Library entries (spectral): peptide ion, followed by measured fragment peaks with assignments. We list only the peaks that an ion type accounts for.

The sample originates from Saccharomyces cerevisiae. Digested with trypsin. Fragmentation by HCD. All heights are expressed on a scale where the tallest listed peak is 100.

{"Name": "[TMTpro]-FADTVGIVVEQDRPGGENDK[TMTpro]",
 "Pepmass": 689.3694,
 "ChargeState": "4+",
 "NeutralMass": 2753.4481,
 "mz_array": [143.118, 171.113, 171.149, 199.144, 201.123, 229.118, 270.181, 305.214, 341.144, 451.319, 452.283, 510.768, 523.320, 566.347, 579.814, 588.818, 638.347, 646.331, 680.388, 701.850, 710.360, 721.384, 739.394, 765.876, 766.377, 774.882, 775.383, 810.468, 815.906, 820.452, 824.416, 824.917, 838.463, 864.947, 867.970, 868.473, 873.950, 874.451, 877.470, 895.484, 930.493, 930.995, 959.003, 959.504, 980.568, 1008.567, 1020.527, 1107.636],
 "intensity_array": [7, 2, 5, 3, 3, 3, 4, 6, 2, 18, 9, 5, 9, 3, 2, 10, 24, 7, 3, 5, 20, 14, 42, 4, 7, 30, 33, 3, 4, 4, 48, 54, 14, 3, 2, 3, 21, 28, 3, 100, 2, 3, 8, 18, 3, 17, 10, 3],
 "assignment": ["internal GI-CO", "internal GI", "internal VV-CO", "internal VV", "internal TV", "internal VE", "internal VGI", "cleaved tag", "internal PGGE", "y1", "b1", "y7++", "b2", "y2", "y8-H2O++", "y8++", "b3", "y9++", "y3", "y10-NH3++", "y10++", "b4-H2O", "b4", "y11-H2O++", "y11-H2O++ isotope", "y11++", "y11++ isotope", "a5", "y12-NH3++", "b5-H2O", "y12++", "y12++ isotope", "b5", "y13-H2O++", "b13++", "b13++ isotope", "y13++", "y13++ isotope", "b6-H2O", "b6", "y14++", "y14++ isotope", "y15++", "y15++ isotope", "a7", "b7", "y7", "b8"]}
Estimated confidence: 99%

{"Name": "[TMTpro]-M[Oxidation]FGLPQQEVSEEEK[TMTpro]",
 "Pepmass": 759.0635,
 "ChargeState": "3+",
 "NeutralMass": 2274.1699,
 "mz_array": [120.081, 187.107, 189.087, 198.123, 217.081, 226.118, 230.113, 240.098, 257.124, 258.108, 281.680, 305.214, 346.124, 354.177, 357.177, 410.719, 451.320, 452.249, 483.219, 562.351, 580.362, 582.288, 592.341, 599.318, 656.339, 691.393, 705.425, 709.405, 741.428, 753.884, 769.423, 820.433, 838.447, 907.470, 925.478, 930.536, 994.534, 1024.547, 1058.596, 1122.591, 1135.580, 1153.589, 1187.633, 1251.632, 1264.620, 1281.649],
 "intensity_array": [2, 1, 3, 3, 4, 25, 2, 5, 2, 10, 1, 3, 2, 24, 3, 1, 25, 8, 21, 3, 19, 2, 9, 3, 26, 4, 23, 19, 25, 1, 100, 3, 10, 2, 37, 5, 14, 11, 2, 3, 1, 4, 2, 5, 2, 3],
 "assignment": ["Imm-F", "internal VS", "internal SE-CO", "internal PQ-CO", "internal SE", "internal PQ", "internal QE-CO", "internal QE-H2O", "internal QQ", "internal QE", "y2-H2O++", "cleaved tag", "internal SEE", "internal PQQ", "internal QEV", "y4-H2O++", "y1", "b1", "internal PQQE", "y2-H2O", "y2", "internal PQQEV", "b3-CH4SO", "b2", "b3", "y3-H2O", "b4-CH4SO", "y3", "a4", "y10++", "b4", "y4-H2O", "y4", "y5-H2O", "y5", "b6-CH4SO", "b6", "y6", "b7-CH4SO", "b7", "y7-H2O", "y7", "b8-CH4SO", "b8", "y8-NH3", "y8"]}
Estimated confidence: 99%

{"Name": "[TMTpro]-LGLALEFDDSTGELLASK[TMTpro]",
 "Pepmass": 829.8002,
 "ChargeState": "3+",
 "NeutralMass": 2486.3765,
 "mz_array": [120.081, 159.076, 243.134, 263.102, 288.119, 300.156, 305.215, 318.092, 378.129, 418.298, 451.320, 475.319, 538.352, 588.404, 591.379, 609.389, 659.441, 704.465, 722.473, 772.525, 835.557, 901.567, 1021.620, 1048.634, 1163.662, 1278.688, 1347.711, 1365.724, 1466.772, 1652.827],
 "intensity_array": [12, 6, 8, 5, 10, 5, 5, 4, 15, 20, 47, 12, 74, 28, 6, 72, 68, 5, 40, 53, 12, 100, 12, 23, 23, 23, 6, 12, 5, 6],
 "assignment": ["Imm-F", "internal TG", "internal LE", "internal FD", "internal TGE", "internal GEL", "cleaved tag", "internal DDS", "internal FDD", "b1", "y1", "b2", "y2", "b3", "y3-H2O", "y3", "b4", "y4-H2O", "y4", "b5", "y5", "b6", "y7", "b7", "b8", "b9", "b10-H2O", "b10", "b11", "b13"]}
Estimated confidence: 99%